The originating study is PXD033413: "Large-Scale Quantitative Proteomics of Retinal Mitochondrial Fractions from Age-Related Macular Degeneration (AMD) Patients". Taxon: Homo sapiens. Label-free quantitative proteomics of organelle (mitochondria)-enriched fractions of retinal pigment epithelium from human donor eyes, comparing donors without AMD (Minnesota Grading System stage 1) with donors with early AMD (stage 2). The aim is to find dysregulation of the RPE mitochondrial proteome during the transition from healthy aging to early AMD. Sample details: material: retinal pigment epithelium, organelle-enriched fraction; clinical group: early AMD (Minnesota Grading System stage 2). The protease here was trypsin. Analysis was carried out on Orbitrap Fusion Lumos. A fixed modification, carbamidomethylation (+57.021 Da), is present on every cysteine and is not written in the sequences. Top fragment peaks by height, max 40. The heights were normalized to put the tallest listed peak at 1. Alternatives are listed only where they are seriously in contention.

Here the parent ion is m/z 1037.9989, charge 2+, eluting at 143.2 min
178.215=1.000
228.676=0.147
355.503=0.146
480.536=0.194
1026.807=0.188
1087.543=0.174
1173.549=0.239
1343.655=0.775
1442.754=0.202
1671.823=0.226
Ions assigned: 1173.55 (y9), 1343.66 (y11 +GL), 1442.75 (y12 +V), 1671.82 (y14 +TQ)
Candidates, best first:
- GSCVTQVGLLESVYEMFR (prob. 60%)